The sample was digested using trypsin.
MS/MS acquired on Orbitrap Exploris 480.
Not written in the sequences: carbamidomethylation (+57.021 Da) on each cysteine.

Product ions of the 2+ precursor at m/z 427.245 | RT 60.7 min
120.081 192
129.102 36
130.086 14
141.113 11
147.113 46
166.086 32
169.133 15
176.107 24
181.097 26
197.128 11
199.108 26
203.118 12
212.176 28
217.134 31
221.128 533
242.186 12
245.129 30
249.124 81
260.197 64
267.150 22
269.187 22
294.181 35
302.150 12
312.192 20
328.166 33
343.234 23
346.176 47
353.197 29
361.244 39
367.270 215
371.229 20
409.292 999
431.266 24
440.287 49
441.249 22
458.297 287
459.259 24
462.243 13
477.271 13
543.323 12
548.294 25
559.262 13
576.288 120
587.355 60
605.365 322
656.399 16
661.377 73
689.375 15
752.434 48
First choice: TFFPTLK
How sure: 0.99
Alternatives: none in contention
PTMs: none
Theoretical neutral mass: 852.4745 Da
Share of listed intensity explained: 54%
Backbone bonds with an ion: 6 of 6
What each peak is:
m/z 120.081: imm F
m/z 129.102: y1-18
m/z 130.086: y1-17
m/z 147.113: y1
m/z 181.097: int. PT-18
m/z 199.108: int. PT
m/z 217.134: int. FP-28
m/z 221.128: a2
m/z 242.186: y2-18
m/z 245.129: int. FP
m/z 249.124: b2
m/z 260.197: y2
m/z 294.181: y5-18(2+)
m/z 312.192: int. PTL
m/z 328.166: int. FPT-18
m/z 343.234: y3-18
m/z 346.176: int. FPT
m/z 361.244: y3
m/z 440.287: y4-18
m/z 458.297: y4
m/z 459.259: int. FPTL
m/z 587.355: y5-18
m/z 605.365: y5
m/z 752.434: y6